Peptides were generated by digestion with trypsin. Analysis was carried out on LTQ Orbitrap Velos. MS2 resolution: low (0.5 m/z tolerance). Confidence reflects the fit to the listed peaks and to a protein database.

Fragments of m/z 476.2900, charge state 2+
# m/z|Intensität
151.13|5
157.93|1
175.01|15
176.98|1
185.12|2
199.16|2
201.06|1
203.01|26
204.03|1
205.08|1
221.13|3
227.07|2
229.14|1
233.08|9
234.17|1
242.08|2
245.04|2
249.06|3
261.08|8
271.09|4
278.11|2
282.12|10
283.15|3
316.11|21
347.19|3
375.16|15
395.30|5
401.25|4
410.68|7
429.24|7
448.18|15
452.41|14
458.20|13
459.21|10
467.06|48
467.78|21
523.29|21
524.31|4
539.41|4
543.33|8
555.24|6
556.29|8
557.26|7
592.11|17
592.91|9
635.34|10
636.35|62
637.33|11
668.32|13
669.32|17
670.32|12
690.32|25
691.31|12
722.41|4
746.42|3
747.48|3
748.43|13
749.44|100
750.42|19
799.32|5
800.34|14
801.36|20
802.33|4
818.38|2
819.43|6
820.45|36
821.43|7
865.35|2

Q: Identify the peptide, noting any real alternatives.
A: MAILQIMK[Label:2H(4)]
Assignment confidence: 0.90

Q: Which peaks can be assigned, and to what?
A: 151.13 -> y1 | 175.01 -> a2 | 203.01 -> b2 | 282.12 -> y2 | 316.11 -> b3 | 375.16 -> y6^2 | 395.30 -> y3 | 401.25 -> a4 | 410.68 -> y7^2 | 429.24 -> b4 | 467.06 -> prec-H2O^2 | 523.29 -> y4 | 524.31 -> y4 isotope | 557.26 -> b5 | 636.35 -> y5 | 637.33 -> y5 isotope | 749.44 -> y6 | 750.42 -> y6 isotope | 801.36 -> b7 | 802.33 -> b7 isotope | 820.45 -> y7 | 821.43 -> y7 isotope